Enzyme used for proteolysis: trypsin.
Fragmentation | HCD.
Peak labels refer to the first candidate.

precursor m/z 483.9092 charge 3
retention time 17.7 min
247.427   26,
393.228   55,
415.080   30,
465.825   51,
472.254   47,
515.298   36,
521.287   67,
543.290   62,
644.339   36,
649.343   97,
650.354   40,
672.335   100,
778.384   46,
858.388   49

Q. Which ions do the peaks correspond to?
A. 393.228: y3, 521.287: y4, 649.343: y6, 778.384: y7, 472.254: b4, 543.290: b5, 672.335: b6, 858.388: b8, 515.298: a5, 644.339: a6

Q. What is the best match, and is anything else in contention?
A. REVSAEEGAQFAR
Confidence: 0.99

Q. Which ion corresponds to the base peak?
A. The annotation at m/z 672.335 is b6, which stands for the first 6 residues (REVSAE), charge 1+.

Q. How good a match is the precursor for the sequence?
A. Using the theoretical m/z of 483.9075, one obtains an error of +3.4 ppm.

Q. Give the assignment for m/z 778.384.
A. m/z 778.384: y7, the last 7 residues (EGAQFAR), charge 1+.

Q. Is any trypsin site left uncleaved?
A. 1; cleavage was missed after R1.